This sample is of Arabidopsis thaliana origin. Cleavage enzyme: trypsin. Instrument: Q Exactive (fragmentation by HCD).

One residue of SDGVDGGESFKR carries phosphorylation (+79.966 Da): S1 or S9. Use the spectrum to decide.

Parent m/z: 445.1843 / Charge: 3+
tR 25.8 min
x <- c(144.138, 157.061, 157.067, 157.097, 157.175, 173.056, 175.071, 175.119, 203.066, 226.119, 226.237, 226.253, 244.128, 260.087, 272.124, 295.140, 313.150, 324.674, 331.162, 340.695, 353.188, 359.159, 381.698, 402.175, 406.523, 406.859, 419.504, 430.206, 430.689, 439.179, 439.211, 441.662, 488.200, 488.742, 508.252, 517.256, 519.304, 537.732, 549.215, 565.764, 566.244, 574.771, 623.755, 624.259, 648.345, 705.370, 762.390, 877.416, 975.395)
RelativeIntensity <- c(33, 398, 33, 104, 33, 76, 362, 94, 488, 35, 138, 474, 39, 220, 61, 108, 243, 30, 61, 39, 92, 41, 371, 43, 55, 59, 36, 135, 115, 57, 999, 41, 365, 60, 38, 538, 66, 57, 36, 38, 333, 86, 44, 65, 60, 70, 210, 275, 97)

So it is S9: SDGVDGGES(+79.97)FKR. A modification at S9 accounts for b2 at 203.066, y8++ at 488.200 and y10++ at 566.244, whereas one at S1 does not.

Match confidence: 0.99
What each peak is: 157.097 (internal-GV) | 173.056 (internal-DG) | 175.071 (a2) | 175.119 (y1) | 203.066 (b2) | 260.087 (b3) | 272.124 (internal-DGV) | 324.674 (y5-H3PO4++) | 331.162 (a4) | 353.188 (y6-H3PO4++) | 359.159 (b4) | 381.698 (y7-H3PO4++) | 402.175 (y6++) | 430.689 (y7++) | 439.179 (p-H2O+++) | 439.211 (y8-H3PO4++) | 488.200 (y8++) | 488.742 (y9-H3PO4++) | 517.256 (y10-H3PO4++) | 519.304 (y4-H3PO4) | 537.732 (y9++) | 566.244 (y10++) | 574.771 (y11-H3PO4++) | 623.755 (y11++) | 624.259 (y11++ isotope) | 648.345 (y5-H3PO4) | 705.370 (y6-H3PO4) | 762.390 (y7-H3PO4) | 877.416 (y8-H3PO4) | 975.395 (y8)